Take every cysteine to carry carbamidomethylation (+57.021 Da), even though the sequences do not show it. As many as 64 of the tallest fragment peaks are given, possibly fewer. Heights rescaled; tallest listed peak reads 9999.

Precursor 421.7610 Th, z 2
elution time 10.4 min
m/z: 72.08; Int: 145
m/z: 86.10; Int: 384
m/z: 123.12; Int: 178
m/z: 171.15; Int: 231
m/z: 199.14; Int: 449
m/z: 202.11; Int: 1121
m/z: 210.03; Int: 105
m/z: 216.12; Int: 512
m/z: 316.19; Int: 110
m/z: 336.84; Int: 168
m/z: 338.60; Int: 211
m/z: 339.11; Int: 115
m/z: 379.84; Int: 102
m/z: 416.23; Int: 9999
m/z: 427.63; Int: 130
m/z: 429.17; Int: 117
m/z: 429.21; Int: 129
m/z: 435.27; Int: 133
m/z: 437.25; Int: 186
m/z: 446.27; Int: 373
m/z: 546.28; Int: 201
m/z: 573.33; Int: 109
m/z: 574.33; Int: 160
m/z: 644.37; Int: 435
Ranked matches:
1) VVALTSPR	0.50
2) other	0.50
Labelled peaks: imm V = 72.08 | imm L/I = 86.10 | a2 = 171.15 | b2 = 199.14 | y5 = 573.33 | y6 = 644.37

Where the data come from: The proteins underwent trypsin digestion. MS2 fragmentation method: CID.